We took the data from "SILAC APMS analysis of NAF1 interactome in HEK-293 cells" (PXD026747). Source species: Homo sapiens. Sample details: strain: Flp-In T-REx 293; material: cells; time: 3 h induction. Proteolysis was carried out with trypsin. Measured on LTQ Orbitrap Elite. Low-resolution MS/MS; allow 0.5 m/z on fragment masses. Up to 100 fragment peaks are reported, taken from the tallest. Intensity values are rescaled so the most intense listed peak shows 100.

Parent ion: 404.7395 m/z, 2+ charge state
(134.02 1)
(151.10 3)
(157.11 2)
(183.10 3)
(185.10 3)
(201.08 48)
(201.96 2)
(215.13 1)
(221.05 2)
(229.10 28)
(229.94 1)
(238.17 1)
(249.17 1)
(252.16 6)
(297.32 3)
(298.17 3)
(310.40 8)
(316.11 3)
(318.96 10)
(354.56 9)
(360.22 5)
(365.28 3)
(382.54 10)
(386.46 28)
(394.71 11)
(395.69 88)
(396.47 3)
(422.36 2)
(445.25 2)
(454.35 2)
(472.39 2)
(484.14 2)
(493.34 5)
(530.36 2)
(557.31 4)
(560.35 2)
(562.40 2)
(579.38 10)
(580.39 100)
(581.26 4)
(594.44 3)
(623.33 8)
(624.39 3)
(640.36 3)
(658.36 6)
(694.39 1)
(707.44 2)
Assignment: DLSQLTK(+4)
ID confidence: secure, 98%
Modifications: a SILAC label on K7
Theoretical neutral mass: 807.4640 Da
Bond coverage: 5 of 6
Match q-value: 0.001
Identified fragments: 151.10 -> y1+, 201.08 -> a2+, 229.10 -> b2+, 252.16 -> y2+, 316.11 -> b3+, 365.28 -> y3+, 395.69 -> p-H2O++, 493.34 -> y4+, 557.31 -> b5+, 562.40 -> y5-H2O+, 580.39 -> y5+, 581.26 -> y5+ isotope, 640.36 -> b6-H2O+, 658.36 -> b6+